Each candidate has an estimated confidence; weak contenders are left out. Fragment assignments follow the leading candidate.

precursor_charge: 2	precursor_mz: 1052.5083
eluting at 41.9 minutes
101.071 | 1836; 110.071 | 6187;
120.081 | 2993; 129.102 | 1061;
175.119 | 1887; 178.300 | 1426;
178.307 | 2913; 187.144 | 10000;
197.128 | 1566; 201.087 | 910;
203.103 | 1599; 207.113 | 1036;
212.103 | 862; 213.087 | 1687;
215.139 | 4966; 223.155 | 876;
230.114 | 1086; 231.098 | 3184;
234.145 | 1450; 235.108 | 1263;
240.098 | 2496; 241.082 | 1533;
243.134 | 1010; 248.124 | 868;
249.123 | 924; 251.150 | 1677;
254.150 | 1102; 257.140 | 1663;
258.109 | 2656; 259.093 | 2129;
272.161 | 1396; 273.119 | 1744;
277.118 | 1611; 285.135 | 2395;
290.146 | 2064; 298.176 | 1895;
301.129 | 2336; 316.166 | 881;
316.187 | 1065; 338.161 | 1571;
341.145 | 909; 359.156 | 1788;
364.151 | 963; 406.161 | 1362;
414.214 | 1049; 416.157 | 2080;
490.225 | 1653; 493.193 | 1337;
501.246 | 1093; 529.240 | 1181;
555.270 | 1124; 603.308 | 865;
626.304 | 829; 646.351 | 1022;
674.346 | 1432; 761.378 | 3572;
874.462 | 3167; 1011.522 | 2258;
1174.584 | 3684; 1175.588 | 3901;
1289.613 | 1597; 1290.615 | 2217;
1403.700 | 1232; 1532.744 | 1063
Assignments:
y2	290.146
y4	490.225
y5	603.308
y6	674.346
y7	761.378
y8	874.462
y9	1011.522
y10	1174.584
y11	1289.613
b2	215.139
b3	316.187
y2-NH3	273.119
b2-H2O	197.128
b3-H2O	298.176
a2	187.144
int LSA-H2O	254.150
int LSA	272.161
int TEQ-H2O	341.145
int TEQ	359.156
int YHL	414.214
int DYH	416.157
int YHLS	501.246
int IDYH	529.240
Q immonium	101.071
H immonium	110.071
y10 iso1	1175.588
y11 iso1	1290.615
Suggested sequence: TLTEQEIDYHLSAIAERD [99%]
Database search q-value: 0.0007; Taxon: Scylla paramamosain; Observed mass: 2103.002 Da; Order taken from the database: T1-L2, E4-I7, A15-E16, R17-D18

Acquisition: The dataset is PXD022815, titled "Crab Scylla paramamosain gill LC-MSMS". Source organism: Scylla paramamosain. The proteins underwent trypsin digestion. Setup: Orbitrap Fusion Lumos, HCD.